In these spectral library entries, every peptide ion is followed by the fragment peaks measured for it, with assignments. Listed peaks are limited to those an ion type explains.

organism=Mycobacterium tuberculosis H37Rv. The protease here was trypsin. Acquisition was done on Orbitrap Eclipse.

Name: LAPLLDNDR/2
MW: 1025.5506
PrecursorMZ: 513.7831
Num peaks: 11
157.133 28 a2
158.092 7 y1-NH3
175.119 41 y1
185.128 12 b2
404.188 20 y3
421.723 76 y7^2
457.244 4 y8^2
519.217 31 y4
632.301 100 y5
745.384 51 y6
842.436 45 y7
Chance of being right: 0.99

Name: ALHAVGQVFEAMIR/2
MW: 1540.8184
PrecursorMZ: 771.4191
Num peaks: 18
110.071 51 H immonium
120.081 72 F immonium
157.133 15 a2
175.119 66 y1
304.177 28 b3-H2O
322.188 90 b3
393.225 80 b4
490.281 15 y4
492.298 18 b5
679.357 49 y12^2
679.859 55 y12^2+i
759.419 13 b8-NH3
766.394 24 y6
865.456 25 y7
1034.540 14 b10-H2O
1050.542 100 y9
1149.610 85 y10
1220.647 85 y11
Chance of being right: 0.99

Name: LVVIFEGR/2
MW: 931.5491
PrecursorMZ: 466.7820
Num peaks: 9
120.081 36 F immonium
158.092 9 y1-NH3
175.119 37 y1
185.165 100 a2
213.160 49 b2
232.141 9 y2
508.253 28 y4
621.334 29 y5
720.404 60 y6
Chance of being right: 0.98

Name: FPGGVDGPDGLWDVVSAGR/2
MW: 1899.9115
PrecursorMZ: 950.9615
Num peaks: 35
120.080 18 F immonium
159.092 39 W immonium
175.119 26 y1
212.103 11 int(PGG)
217.134 28 a2
232.141 18 y2
245.129 15 b2
270.110 11 int(DGP)
302.149 9 b3
303.179 8 y3
311.172 25 int(PGGV)
359.167 15 b4
390.210 32 y4
426.200 37 int(PGGVD)
430.246 32 a5
458.241 23 b5
489.280 24 y5
573.268 40 b6
588.347 35 y6
630.289 11 b7
703.375 32 y7
842.367 12 b9
868.430 10 y18-H2O^2
877.429 58 y18^2
889.453 50 y8
941.964 15 precursor-H2O^2
942.466 20 precursor-H2O^2+i
1002.536 8 y9
1059.558 76 y10
1174.579 11 y11
1271.643 38 y12
1311.625 14 y13-NH3
1328.658 100 y13
1443.688 39 y14
1656.811 9 y17
Chance of being right: 0.99